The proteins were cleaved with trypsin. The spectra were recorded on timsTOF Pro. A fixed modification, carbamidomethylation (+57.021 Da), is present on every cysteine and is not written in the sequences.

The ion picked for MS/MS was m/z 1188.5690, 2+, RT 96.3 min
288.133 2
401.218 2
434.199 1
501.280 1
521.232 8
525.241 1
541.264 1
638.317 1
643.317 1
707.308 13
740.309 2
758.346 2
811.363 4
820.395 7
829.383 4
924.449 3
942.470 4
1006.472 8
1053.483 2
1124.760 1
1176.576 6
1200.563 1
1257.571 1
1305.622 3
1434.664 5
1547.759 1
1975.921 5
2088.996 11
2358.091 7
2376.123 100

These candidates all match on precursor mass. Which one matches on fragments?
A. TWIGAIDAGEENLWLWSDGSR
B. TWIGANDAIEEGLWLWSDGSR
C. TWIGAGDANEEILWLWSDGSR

B, TWIGANDAIEEGLWLWSDGSR.

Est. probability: 99%
Annotated peaks:
y4: 434.199
y5: 521.232
y6: 707.308
y7: 820.395
y8: 1006.472
y10: 1176.576
y11: 1305.622
y12: 1434.664
y13: 1547.759
y18: 1975.921
y19: 2088.996
b2: 288.133
b3: 401.218
b6: 643.317
b7: 758.346
b8: 829.383
b9: 942.470
b11: 1200.563
b12: 1257.571
p: 2376.123